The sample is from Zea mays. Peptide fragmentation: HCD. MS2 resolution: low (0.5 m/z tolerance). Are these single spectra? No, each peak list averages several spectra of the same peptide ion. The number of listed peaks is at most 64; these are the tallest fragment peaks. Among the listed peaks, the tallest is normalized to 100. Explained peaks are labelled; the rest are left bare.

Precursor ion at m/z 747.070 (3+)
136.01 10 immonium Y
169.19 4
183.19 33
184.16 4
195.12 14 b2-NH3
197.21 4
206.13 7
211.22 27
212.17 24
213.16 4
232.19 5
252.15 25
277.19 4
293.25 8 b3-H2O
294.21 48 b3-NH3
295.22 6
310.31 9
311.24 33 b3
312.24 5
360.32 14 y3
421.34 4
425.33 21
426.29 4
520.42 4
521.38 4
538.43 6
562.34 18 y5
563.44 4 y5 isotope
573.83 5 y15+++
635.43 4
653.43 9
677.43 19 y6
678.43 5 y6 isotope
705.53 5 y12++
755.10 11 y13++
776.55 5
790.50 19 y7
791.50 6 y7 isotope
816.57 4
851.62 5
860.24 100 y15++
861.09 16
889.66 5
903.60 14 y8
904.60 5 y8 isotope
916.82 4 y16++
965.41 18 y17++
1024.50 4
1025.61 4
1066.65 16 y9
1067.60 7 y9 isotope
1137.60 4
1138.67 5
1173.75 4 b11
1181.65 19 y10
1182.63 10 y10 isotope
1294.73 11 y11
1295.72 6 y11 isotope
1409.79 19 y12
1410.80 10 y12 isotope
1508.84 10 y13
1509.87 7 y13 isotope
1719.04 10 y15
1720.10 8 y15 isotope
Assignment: NPVPIPLVDIDYLIDSDGRK, probability 99%
Calculated mass: 2238.1896 Da
Intensity explained: 65%
Bond coverage: 13 of 19
Order not shown by the fragments: N1-V3, P6-L7, S16-D17, G18-K20